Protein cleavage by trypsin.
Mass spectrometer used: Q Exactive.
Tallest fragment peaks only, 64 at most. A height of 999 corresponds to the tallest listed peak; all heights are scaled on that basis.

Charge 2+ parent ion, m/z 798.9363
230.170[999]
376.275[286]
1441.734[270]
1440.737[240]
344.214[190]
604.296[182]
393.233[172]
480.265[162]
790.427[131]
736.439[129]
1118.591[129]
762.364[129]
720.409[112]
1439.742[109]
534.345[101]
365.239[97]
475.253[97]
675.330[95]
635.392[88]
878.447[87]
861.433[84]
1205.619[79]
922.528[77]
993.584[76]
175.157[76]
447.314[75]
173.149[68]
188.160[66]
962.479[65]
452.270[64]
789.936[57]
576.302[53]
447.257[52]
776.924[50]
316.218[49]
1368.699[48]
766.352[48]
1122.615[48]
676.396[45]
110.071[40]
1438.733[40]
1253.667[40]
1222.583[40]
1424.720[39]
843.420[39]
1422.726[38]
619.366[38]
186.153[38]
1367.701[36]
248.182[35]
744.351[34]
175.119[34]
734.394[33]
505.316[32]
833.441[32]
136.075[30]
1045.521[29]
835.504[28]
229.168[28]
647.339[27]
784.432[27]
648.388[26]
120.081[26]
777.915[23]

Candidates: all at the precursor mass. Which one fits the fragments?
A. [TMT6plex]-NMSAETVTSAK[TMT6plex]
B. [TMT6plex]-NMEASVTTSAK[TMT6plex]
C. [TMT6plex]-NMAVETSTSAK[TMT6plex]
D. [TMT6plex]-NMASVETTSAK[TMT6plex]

Answer: B

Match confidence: 99%
What each peak is: 376.275 is y1, 447.314 is y2, 534.345 is y3, 635.392 is y4, 736.439 is y5, 835.504 is y6, 993.584 is y8, 1122.615 is y9, 1253.667 is y10, 344.214 is b1, 475.253 is b2, 604.296 is b3, 675.330 is b4, 762.364 is b5, 861.433 is b6, 962.479 is b7, 744.351 is b5-H2O, 843.420 is b6-H2O, 1045.521 is b8-H2O, 316.218 is a1, 447.257 is a2, 576.302 is a3, 647.339 is a4, 833.441 is a6, 789.936 is p-H2O^2, 790.427 is p-NH3^2, 230.170 is tag ion